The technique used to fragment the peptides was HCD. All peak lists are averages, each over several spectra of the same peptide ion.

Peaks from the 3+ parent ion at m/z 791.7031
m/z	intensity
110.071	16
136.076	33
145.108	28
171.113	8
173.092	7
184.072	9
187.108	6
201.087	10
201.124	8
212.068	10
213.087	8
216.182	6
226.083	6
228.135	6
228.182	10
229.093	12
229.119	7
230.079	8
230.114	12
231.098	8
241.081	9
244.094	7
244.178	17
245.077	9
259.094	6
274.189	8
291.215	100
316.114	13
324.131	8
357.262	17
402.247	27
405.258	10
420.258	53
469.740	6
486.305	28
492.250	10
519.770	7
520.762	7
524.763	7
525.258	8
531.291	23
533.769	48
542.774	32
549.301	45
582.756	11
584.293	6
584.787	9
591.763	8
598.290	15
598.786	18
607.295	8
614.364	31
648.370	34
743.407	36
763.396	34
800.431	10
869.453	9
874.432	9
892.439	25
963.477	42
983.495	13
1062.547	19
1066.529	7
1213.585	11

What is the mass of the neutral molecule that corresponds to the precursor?
The expression (m/z − 1.00728) × 3 evaluates to 2372.087 Da.

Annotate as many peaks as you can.
y1 = 291.22 | y2 = 420.26 | y3 = 549.30 | y7 = 963.48 | b5 = 743.41 | y5 = 763.40 | y4 = 648.37 | b4 = 614.36 | b3 = 486.31 | cleaved tag = 145.11 | y2-18 = 402.25 | y6 = 892.44 | y3-18 = 531.29 | y8 = 1062.55 | b2 = 357.26 | b1 = 244.18 | b8-98 = 983.50 | int AED = 316.11 | b10-98 = 1213.59 | b6 = 800.43 | int AE = 201.09 | int ED = 245.08 | int EE-18 = 241.08 | y6-18 = 874.43 | b7-98 = 869.45 | int TE = 231.10 | int TE-18 = 213.09 | int EV-28 = 201.12 | int VA = 171.11 | y1-17 = 274.19 | int AE-28 = 173.09 | int EV = 229.12 | a1 = 216.18 | int EE = 259.09

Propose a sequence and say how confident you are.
{"[iTRAQ4plex]-VIEQEGS[Phospho]NTEVAEDVEEK[iTRAQ4plex]": "98%"}

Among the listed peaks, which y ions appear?
y1, y2, y3, y4, y5, y6, y7 and y8.

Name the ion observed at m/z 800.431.
Assignment for m/z 800.431: b6, i.e. the first 6 residues (VIEQEG), charge 1+.